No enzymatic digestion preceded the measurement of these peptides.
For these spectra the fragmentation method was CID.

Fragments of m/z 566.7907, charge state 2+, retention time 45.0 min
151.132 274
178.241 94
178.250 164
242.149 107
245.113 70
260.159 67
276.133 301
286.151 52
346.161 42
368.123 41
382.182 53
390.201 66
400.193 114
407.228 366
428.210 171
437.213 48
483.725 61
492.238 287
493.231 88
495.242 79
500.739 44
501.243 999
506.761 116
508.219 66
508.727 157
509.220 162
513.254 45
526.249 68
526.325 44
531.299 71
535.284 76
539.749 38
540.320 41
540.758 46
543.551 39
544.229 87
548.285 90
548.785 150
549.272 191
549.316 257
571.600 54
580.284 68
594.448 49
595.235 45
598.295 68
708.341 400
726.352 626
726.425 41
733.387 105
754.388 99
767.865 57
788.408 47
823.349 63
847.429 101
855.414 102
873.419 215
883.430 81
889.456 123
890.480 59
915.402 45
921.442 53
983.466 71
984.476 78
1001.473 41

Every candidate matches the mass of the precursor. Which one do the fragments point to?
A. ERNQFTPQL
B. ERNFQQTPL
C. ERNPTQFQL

Answer: C
Series b and y, matched ions: 9 for A, 6 for B and 13 for C.

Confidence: near certain
Fragment matches: y2-H2O at 242.15; y2 at 260.16; internal-QF at 276.13; b2 at 286.15; b3-H2O at 382.18; y3-NH3 at 390.20; b3 at 400.19; y3 at 407.23; b7-H2O++ at 428.21; b7++ at 437.21; b8-H2O++ at 492.24; b8++ at 501.24; y4 at 535.28; b5-H2O at 580.28; b5 at 598.30; b6-H2O at 708.34; b6 at 726.35; y6 at 733.39; y7 at 847.43; b7-H2O at 855.41; b7 at 873.42; b8-H2O at 983.47; b8-H2O iso1 at 984.48; b8 at 1001.47